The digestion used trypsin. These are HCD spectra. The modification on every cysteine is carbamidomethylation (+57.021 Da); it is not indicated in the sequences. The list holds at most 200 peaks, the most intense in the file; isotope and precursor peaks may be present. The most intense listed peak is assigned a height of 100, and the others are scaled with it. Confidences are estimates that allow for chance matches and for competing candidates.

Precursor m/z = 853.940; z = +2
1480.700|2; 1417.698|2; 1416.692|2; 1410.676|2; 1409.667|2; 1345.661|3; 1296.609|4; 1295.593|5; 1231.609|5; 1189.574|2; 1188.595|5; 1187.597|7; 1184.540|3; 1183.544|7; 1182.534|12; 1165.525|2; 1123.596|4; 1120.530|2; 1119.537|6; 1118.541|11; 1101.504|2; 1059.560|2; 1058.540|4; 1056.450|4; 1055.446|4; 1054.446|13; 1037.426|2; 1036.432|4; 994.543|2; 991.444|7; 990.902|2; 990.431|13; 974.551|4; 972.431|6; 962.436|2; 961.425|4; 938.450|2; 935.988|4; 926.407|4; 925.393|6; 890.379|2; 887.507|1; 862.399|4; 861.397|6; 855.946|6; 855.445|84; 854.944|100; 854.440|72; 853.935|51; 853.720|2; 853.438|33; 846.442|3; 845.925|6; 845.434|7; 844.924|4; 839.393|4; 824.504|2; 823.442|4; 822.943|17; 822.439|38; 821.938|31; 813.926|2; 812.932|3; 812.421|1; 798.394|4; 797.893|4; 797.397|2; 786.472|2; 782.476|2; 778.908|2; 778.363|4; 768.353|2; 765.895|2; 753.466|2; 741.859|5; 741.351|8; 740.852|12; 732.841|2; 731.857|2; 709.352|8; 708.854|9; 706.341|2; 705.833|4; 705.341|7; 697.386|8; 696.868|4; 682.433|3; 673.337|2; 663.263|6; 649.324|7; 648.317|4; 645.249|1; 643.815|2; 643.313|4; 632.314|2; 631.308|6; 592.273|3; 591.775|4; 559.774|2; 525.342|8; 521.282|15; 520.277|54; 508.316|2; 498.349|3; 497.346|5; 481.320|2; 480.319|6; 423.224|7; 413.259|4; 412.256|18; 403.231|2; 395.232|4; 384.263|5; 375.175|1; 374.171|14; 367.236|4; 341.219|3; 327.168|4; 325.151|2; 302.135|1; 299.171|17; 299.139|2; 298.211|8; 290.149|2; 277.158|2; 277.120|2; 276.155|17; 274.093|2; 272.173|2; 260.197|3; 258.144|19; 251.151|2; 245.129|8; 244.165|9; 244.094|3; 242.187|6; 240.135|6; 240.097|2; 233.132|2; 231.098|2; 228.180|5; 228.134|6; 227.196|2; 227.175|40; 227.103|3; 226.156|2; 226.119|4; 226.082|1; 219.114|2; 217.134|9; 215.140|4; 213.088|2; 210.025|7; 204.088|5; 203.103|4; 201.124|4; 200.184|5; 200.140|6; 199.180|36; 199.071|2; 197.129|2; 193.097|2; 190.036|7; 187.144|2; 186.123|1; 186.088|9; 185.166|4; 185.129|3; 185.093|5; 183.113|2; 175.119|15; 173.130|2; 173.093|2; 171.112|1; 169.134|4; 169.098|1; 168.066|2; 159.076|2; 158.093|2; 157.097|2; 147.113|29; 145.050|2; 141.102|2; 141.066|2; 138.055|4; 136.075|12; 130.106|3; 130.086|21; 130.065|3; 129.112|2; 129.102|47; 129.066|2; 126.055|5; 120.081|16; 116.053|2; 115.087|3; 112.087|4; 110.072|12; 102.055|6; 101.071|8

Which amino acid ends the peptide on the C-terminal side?
Lysine (K)

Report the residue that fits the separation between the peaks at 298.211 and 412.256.
The difference is 114.045, which corresponds to asparagine (N), residue mass 114.043.

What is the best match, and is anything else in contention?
{"LLANLKEM[Oxidation]EEPFEK": "99%"}

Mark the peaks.
m/z 102.055: E immonium
m/z 120.081: F immonium
m/z 129.102: y(1)-H2O
m/z 130.086: y(1)-NH3
m/z 147.113: y(1)
m/z 158.093: int(AN-CO)
m/z 185.129: int(LA)
m/z 186.088: int(AN)
m/z 199.180: a(2)
m/z 200.140: int(NL-CO)
m/z 200.184: a(2) isotope
m/z 217.134: int(PF-CO)
m/z 227.103: int(EP)
m/z 227.175: b(2)
m/z 228.134: int(NL)
m/z 228.180: b(2) isotope
m/z 242.187: int(LK)
m/z 245.129: int(PF)
m/z 258.144: y(2)-H2O
m/z 276.155: y(2)
m/z 277.120: int(FE)
m/z 277.158: y(2) isotope
m/z 298.211: b(3)
m/z 299.171: int(LAN)
m/z 374.171: int(EPF)
m/z 375.175: int(EPF) isotope
m/z 384.263: a(4)
m/z 395.232: b(4)-NH3
m/z 412.256: b(4)
m/z 413.259: b(4) isotope
m/z 423.224: y(3)
m/z 497.346: a(5)
m/z 498.349: a(5) isotope
m/z 508.316: b(5)-NH3
m/z 520.277: y(4)
m/z 521.282: y(4) isotope
m/z 525.342: b(5)
m/z 559.774: y(9)-CH4SO++
m/z 591.775: y(9)++
m/z 592.273: y(9)++ isotope
m/z 631.308: y(5)-H2O
m/z 632.314: y(5)-H2O isotope
m/z 648.317: y(10)++
m/z 649.324: y(5)
m/z 673.337: y(11)-CH4SO++
m/z 705.341: y(11)++
m/z 708.854: y(12)-CH4SO++
m/z 709.352: y(12)-CH4SO++ isotope
m/z 731.857: y(12)-H2O++
m/z 740.852: y(12)++
m/z 741.351: y(12)++ isotope
m/z 741.859: y(12)++ 2nd isotope
m/z 778.363: y(6)
m/z 782.476: b(7)
m/z 797.397: y(13)++
m/z 821.938: precursor-CH4SO++
m/z 822.439: precursor-CH4SO++ isotope
m/z 822.943: precursor-CH4SO++ 2nd isotope
m/z 823.442: precursor-CH4SO++ 3rd isotope
m/z 844.924: precursor-H2O++
m/z 845.434: precursor-NH3++
m/z 853.935: precursor++
m/z 854.440: precursor++ isotope
m/z 854.944: precursor++ 2nd isotope
m/z 855.445: precursor++ 3rd isotope
m/z 861.397: y(7)-CH4SO
m/z 862.399: y(7)-CH4SO isotope
m/z 925.393: y(7)
m/z 1036.432: y(8)-H2O
m/z 1054.446: y(8)
m/z 1055.446: y(8) isotope
m/z 1056.450: y(8) 2nd isotope
m/z 1058.540: b(9)
m/z 1118.541: y(9)-CH4SO
m/z 1119.537: y(9)-CH4SO isotope
m/z 1120.530: y(9)-CH4SO 2nd isotope
m/z 1123.596: b(10)-CH4SO
m/z 1165.525: y(9)-NH3
m/z 1182.534: y(9)
m/z 1183.544: y(9) isotope
m/z 1184.540: y(9) 2nd isotope
m/z 1187.597: b(10)
m/z 1188.595: b(10) isotope
m/z 1345.661: y(11)-CH4SO
m/z 1409.667: y(11)
m/z 1410.676: y(11) isotope
m/z 1416.692: y(12)-CH4SO
m/z 1417.698: y(12)-CH4SO isotope
m/z 1480.700: y(12)